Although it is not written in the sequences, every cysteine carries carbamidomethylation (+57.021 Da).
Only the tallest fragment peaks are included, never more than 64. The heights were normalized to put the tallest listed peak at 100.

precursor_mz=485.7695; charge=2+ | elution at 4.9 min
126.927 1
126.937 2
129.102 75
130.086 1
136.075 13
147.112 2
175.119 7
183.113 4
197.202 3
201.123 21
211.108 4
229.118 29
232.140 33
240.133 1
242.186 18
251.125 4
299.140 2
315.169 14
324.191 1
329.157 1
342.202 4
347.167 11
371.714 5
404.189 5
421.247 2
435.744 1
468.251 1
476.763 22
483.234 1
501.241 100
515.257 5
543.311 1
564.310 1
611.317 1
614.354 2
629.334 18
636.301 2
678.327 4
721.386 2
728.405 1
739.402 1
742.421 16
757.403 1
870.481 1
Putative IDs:
1) EVIKPGN(+0.98)GR	0.99
Molecular formula: C41H71N13O14; Calculated monoisotopic mass: 969.5243 Da; Bonds covered: 8 of 8; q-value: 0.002; Neutral mass: 969.524 Da; Residues whose order the peaks leave open: none
What each peak is:
126.927 1 n/a
126.937 2 n/a
129.102 75 n/a
130.086 1 n/a
136.075 13 n/a
147.112 2 n/a
175.119 7 y1
183.113 4 n/a
197.202 3 n/a
201.123 21 a2
211.108 4 b2-H2O
229.118 29 b2
232.140 33 y2
240.133 1 n/a
242.186 18 int(IK)
251.125 4 y5²⁺
299.140 2 n/a
315.169 14 y6²⁺
324.191 1 b3-H2O
329.157 1 y3-H2O
342.202 4 b3
347.167 11 y3
371.714 5 y7²⁺
404.189 5 y4
421.247 2 y8²⁺
435.744 1 n/a
468.251 1 n/a
476.763 22 p-H2O²⁺
483.234 1 n/a
501.241 100 y5
515.257 5 n/a
543.311 1 n/a
564.310 1 n/a
611.317 1 n/a
614.354 2 n/a
629.334 18 y6
636.301 2 n/a
678.327 4 n/a
721.386 2 b7-H2O
728.405 1 n/a
739.402 1 b7
742.421 16 y7
757.403 1 n/a
870.481 1 n/a

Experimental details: Digestion of the proteins employed trypsin. These are HCD spectra.